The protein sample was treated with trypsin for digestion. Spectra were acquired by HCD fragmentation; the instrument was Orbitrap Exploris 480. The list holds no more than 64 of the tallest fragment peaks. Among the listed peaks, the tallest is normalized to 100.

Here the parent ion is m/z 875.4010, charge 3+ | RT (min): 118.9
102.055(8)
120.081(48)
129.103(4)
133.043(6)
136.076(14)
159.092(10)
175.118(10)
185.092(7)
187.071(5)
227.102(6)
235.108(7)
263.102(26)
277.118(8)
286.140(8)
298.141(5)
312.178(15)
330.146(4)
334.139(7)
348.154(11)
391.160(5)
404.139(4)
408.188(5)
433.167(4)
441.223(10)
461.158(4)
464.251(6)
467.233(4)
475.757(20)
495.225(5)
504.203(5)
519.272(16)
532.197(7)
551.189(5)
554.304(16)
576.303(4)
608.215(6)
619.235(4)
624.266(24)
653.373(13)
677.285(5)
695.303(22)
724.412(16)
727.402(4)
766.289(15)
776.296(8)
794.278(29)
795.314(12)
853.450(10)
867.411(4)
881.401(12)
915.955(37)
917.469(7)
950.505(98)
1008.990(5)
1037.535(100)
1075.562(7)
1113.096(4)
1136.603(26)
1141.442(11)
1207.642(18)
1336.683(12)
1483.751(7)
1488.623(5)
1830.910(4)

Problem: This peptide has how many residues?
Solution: Residues: 23.

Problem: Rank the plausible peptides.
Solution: FDAGC[+57.0215]GWPSYFEAVSPEAVIEHR [secure, 99%]

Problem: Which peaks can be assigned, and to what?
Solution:
175.118  y1
312.178  y2
441.223  y3
554.304  y4
653.373  y5
724.412  y6
853.450  y7
950.505  y8
475.757  y8++
1037.535  y9
519.272  y9++
1136.603  y10
1207.642  y11
1336.683  y12
1483.751  y13
1830.910  y16
915.955  y16++
1008.990  y17++
263.102  b2
334.139  b3
391.160  b4
551.189  b5
608.215  b6
1141.442  b10
235.108  a2
185.092  internal-PS
187.071  internal-DA
227.102  internal-PE
277.118  internal-FE
298.141  internal-PEA
330.146  internal-PSY-H2O
348.154  internal-PSY
404.139  internal-C[+57.0215]GW
461.158  internal-GC[+57.0215]GW
495.225  internal-PSYF
624.266  internal-PSYFE
695.303  internal-PSYFEA
102.055  E immonium
120.081  F immonium
133.043  C(cam) immonium
136.076  Y immonium
159.092  W immonium

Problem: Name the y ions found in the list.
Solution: y1, y2, y3, y4, y5, y6, y7, y8, y9, y10, y11, y12, y13, y16 and y17.